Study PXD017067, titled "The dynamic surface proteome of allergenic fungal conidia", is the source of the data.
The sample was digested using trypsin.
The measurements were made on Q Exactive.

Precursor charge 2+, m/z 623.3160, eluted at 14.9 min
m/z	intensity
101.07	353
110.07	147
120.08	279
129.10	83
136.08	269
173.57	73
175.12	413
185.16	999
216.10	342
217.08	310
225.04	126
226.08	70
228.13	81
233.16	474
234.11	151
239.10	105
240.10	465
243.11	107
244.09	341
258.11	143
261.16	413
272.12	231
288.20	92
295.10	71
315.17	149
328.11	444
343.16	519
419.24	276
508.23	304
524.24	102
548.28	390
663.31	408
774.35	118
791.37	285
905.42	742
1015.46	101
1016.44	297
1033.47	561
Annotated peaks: imm. Q (101.07); y1 (175.12); a2 (185.16); int QD-28 (216.10); int VQ (228.13); int QN (243.11); int QD (244.09); y2 (288.20); y3 (419.24); y8-18^2+ (508.23); y4 (548.28); y5 (663.31); y6-17 (774.35); y6 (791.37); y7 (905.42); y8-18 (1015.46); y8-17 (1016.44); y8 (1033.47)
Interpretation: LVQNQDEMIR
Assignment confidence: 99%
Not ruled out: n/a
PTMs: none
Formula: C51H88N16O18S
Calculated monoisotopic mass: 1244.6183 Da
Error: -0.7 ppm
Cleavages seen: 8 of 9
Protein match: ADP/ATP translocase (AFUA_1G05390, Q4WJN2)
Measured neutral mass: 1244.617 Da
Specificity: one end was not made by the enzyme
Stretches of unproven order: L1-V2